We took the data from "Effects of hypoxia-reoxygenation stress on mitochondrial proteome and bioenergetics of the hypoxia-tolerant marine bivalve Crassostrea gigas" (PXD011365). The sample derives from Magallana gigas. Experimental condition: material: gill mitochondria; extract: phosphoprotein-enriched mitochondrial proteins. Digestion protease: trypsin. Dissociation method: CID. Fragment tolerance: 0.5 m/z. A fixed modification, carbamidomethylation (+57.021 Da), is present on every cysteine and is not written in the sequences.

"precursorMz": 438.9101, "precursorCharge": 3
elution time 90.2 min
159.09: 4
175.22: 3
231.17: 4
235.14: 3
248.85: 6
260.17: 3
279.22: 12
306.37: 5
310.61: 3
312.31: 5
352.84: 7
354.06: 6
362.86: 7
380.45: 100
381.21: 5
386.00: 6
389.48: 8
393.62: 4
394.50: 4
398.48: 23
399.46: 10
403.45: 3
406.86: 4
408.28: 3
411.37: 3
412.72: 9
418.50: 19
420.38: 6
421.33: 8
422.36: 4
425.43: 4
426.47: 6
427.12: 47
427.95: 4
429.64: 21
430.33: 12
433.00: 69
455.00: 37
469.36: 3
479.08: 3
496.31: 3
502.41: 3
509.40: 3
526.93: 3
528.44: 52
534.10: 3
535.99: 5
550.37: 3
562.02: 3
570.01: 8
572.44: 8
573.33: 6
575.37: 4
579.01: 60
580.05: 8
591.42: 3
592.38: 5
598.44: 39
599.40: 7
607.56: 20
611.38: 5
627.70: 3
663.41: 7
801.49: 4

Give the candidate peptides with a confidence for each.
TGTFIALDALHR
Posterior probability: 0.99

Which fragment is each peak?
159.09: b2, 175.22: y1, 260.17: b3, 312.31: y2, 362.86: y6(2+), 398.48: y7(2+), 433.00: precursor-H2O(3+), 455.00: y8(2+), 496.31: y4, 528.44: y9(2+), 570.01: y10-H2O(2+), 579.01: y10(2+), 591.42: b6, 598.44: y11-H2O(2+), 607.56: y11(2+), 611.38: y5